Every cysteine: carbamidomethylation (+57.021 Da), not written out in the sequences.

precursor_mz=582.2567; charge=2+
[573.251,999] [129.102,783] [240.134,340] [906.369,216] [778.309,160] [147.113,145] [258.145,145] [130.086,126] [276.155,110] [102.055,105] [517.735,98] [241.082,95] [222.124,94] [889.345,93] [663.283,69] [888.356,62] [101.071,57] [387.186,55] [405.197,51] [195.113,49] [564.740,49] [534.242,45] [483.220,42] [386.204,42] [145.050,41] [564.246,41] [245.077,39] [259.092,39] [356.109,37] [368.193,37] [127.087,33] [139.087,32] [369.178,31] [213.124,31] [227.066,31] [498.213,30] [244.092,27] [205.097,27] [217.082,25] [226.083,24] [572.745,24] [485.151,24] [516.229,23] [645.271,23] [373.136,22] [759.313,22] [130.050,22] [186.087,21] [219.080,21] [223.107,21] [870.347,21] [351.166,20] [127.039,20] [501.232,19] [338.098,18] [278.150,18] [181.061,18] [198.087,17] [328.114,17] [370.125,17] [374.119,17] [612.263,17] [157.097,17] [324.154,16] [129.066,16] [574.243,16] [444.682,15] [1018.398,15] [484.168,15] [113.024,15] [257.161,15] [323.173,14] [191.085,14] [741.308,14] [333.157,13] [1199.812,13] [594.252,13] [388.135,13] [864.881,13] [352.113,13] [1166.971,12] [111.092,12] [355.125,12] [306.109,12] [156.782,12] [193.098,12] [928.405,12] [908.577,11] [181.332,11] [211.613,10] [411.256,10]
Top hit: EKQDEEEEK, 0.99
Modifications: none | Theoretical neutral mass: 1162.4990 Da | Explained intensity: 81% | Backbone bonds with an ion: 8 of 8 | Observed mass: 1162.499 Da
Ion assignments: y1 (147.113) | y2 (276.155) | y3 (405.197) | y4 (534.242) | y5 (663.283) | y6 (778.309) | y7 (906.369) | y8²⁺ (517.735) | b2 (258.145) | b3 (386.204) | b4 (501.232) | b6 (759.313) | b7 (888.356) | b7²⁺ (444.682) | y1-H2O (129.102) | y1-NH3 (130.086) | y3-H2O (387.186) | y4-H2O (516.229) | y5-H2O (645.271) | y7-NH3 (889.345) | b2-H2O (240.134) | b3-H2O (368.193) | b3-NH3 (369.178) | b4-H2O (483.220) | b5-H2O (612.263) | b6-H2O (741.308) | b7-H2O (870.347) | a1 (102.055) | parent-H2O²⁺ (573.251) | internal-DE-CO (217.082) | internal-DE-H2O (227.066) | internal-EE-H2O (241.082) | internal-QD (244.092) | internal-DE (245.077) | internal-KQ (257.161) | internal-EE (259.092) | internal-QDE-H2O (355.125) | internal-DEE-H2O (356.109) | internal-EEE-H2O (370.125) | internal-QDE (373.136) | internal-DEE (374.119) | internal-EEE (388.135) | imm. Q (101.071)

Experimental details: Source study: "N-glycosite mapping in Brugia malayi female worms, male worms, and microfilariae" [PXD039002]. The sample was obtained from Brugia malayi. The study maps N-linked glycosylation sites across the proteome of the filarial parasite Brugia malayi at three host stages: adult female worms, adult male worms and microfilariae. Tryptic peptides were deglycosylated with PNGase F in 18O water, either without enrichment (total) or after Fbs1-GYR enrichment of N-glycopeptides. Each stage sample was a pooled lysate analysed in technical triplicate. Conditions of this sample: material: whole worms; time: adult male; treatment: PNGase F deglycosylation in 18O water; extract: total tryptic peptides (no enrichment). The protease used was trypsin. The experiment used Q Exactive as its mass spectrometer.